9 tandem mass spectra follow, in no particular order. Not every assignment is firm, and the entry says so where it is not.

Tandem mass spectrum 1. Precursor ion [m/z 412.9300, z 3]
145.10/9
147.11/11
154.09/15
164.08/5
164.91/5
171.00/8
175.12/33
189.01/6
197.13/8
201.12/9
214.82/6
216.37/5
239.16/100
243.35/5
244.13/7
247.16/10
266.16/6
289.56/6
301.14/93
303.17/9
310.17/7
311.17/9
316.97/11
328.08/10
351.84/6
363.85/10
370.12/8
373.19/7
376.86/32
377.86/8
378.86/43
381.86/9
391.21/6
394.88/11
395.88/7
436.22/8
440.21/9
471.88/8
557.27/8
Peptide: unknown

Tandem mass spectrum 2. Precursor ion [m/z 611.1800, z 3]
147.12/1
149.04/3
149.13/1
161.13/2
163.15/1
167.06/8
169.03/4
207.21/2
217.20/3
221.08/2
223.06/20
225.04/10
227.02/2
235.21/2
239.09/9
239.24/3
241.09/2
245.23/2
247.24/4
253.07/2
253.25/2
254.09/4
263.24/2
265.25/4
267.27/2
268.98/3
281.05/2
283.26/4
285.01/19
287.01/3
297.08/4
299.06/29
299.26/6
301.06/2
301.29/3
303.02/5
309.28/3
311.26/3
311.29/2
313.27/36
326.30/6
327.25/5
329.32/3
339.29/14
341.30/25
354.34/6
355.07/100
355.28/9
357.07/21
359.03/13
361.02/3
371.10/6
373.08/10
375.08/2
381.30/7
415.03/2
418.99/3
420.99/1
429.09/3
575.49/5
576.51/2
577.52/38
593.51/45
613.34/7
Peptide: no confident match

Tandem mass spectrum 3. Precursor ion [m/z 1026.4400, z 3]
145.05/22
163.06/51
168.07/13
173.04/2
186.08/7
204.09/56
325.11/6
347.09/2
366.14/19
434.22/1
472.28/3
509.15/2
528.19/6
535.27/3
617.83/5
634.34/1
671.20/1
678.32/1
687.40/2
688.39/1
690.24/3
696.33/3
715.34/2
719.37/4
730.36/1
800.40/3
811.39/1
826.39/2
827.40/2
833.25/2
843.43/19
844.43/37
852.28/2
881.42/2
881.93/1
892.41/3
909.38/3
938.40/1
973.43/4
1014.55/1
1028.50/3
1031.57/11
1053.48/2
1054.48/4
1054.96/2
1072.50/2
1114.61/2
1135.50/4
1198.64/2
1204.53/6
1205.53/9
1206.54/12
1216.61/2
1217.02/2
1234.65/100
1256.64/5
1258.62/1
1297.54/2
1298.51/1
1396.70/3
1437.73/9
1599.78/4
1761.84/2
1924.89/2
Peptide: no confident match

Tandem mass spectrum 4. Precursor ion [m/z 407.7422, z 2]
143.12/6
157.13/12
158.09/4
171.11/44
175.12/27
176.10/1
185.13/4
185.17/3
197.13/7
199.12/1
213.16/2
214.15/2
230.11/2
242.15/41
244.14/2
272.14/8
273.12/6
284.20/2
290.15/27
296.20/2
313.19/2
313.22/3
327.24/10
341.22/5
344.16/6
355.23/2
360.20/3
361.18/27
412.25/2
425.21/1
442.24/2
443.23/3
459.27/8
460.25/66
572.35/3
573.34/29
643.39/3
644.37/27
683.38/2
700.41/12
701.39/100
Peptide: K(ac)AIVADR, probability 0.98
Theoretical neutral mass: 813.4709 Da | Error: -1.2 ppm
Interpreted peaks: 175.12 is y1, 290.15 is y2, 361.18 is y3, 460.25 is y4, 573.34 is y5, 644.37 is y6, 242.15 is b2, 355.23 is b3, 158.09 is y1-NH3, 272.14 is y2-H2O, 273.12 is y2-NH3, 344.16 is y3-NH3, 442.24 is y4-H2O, 443.23 is y4-NH3, 143.12 is a1, 214.15 is a2, 327.24 is a3, 157.13 is internal AI-CO, 171.11 is internal VA, 185.13 is internal AI, 185.17 is internal IV-CO, 213.16 is internal IV, 284.20 is internal AIV

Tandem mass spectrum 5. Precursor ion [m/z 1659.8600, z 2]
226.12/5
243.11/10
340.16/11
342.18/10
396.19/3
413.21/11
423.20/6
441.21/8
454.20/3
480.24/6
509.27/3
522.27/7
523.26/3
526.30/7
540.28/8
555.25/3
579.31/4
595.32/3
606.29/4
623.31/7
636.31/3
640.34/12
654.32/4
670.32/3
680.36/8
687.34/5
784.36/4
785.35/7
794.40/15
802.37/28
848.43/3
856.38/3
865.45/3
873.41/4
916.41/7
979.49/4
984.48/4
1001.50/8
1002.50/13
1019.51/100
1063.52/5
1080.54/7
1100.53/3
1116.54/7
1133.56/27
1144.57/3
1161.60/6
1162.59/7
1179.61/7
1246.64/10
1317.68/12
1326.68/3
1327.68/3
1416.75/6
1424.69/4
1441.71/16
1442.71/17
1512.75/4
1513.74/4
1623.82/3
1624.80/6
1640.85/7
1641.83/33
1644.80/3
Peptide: no confident match

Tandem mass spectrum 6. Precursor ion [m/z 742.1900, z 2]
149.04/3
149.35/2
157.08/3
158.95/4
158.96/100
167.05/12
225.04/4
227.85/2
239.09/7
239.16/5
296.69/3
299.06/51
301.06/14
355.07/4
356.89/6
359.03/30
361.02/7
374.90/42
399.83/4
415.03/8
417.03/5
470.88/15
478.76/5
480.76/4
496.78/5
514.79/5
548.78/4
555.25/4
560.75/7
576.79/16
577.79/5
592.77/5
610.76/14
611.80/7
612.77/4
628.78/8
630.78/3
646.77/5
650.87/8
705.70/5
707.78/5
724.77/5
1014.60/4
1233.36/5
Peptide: unknown

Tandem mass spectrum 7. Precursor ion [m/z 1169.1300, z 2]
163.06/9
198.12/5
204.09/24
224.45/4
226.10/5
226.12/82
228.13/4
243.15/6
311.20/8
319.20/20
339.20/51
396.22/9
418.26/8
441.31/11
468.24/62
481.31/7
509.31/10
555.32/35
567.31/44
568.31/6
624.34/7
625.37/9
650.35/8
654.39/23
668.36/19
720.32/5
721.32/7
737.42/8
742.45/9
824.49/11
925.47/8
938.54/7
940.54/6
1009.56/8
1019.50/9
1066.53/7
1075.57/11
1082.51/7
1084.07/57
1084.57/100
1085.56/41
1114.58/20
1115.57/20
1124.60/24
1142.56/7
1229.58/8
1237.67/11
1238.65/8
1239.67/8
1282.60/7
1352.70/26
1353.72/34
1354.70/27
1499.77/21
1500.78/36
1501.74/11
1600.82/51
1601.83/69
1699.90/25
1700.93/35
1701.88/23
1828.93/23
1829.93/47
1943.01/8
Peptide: unidentified

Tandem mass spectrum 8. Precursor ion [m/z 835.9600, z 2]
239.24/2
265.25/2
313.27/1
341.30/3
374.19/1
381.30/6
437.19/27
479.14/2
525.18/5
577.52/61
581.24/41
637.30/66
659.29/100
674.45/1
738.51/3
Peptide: not identified

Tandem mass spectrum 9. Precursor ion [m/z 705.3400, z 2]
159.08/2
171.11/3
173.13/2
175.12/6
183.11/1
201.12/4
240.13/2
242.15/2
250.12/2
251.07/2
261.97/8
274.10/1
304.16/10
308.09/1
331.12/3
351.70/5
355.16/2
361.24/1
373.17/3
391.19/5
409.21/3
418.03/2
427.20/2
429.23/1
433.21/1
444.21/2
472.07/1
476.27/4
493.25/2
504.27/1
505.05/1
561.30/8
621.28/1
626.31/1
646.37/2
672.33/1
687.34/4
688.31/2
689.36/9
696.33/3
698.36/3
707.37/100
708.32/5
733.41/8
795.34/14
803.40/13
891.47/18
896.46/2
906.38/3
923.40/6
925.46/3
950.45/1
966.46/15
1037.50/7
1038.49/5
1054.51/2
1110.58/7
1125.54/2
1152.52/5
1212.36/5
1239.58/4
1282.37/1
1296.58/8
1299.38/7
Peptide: unidentified

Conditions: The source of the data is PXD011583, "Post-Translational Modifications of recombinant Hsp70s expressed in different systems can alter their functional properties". Note that the instrument was Q Exactive.